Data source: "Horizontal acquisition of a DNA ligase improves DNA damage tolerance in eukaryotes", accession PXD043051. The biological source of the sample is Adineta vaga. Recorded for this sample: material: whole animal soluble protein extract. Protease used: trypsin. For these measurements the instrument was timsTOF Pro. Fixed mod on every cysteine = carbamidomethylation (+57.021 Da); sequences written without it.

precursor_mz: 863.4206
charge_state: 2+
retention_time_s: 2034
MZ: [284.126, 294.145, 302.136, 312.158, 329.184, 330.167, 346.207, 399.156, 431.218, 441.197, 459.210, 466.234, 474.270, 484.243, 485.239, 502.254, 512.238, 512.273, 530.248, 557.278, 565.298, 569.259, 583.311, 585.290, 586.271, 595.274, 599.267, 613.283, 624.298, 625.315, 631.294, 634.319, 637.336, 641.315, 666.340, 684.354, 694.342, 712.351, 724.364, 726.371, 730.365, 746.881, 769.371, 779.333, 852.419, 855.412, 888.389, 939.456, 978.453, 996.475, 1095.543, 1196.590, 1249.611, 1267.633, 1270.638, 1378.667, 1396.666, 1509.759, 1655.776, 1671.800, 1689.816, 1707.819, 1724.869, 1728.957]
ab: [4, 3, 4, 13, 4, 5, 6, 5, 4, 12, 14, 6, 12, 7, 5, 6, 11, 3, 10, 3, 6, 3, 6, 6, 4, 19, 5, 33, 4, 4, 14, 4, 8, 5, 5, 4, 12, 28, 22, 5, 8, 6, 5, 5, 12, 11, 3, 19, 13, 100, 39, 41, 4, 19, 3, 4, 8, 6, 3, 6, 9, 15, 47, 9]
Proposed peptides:
- ESIEATVGSQSYQQAK, 0.99
Mods: none | Elemental formula: C72H116N20O29 | Monoisotopic mass: 1724.8217 Da | Error: +2.9 ppm | Explained intensity: 67% | Cleavages seen: 12 of 15 | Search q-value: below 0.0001 | Measured neutral mass: 1724.827 Da | Stretches of unproven order: E1-S2, Q14-K16
Peak assignments: 284.13 internal EAT-18 | 302.14 internal EAT | 312.16 b_3-18 | 329.18 y_3-17 | 330.17 b_3 | 346.21 y_3 | 431.22 a_4 | 441.20 b_4-18 | 459.21 b_4 | 474.27 y_4 | 502.25 a_5 | 512.24 b_5-18 | 530.25 b_5 | 613.28 b_6-18 | 625.32 y_12-18^2 | 631.29 b_6 | 634.32 y_12^2 | 637.34 y_5 | 712.35 b_7-18 | 724.36 y_6 | 730.37 b_7 | 769.37 b_8-18 | 852.42 y_7 | 939.46 y_8 | 996.48 y_9 | 1095.54 y_10 | 1196.59 y_11 | 1249.61 y_12-18 | 1267.63 y_12 | 1378.67 y_13-18 | 1396.67 y_13 | 1509.76 y_14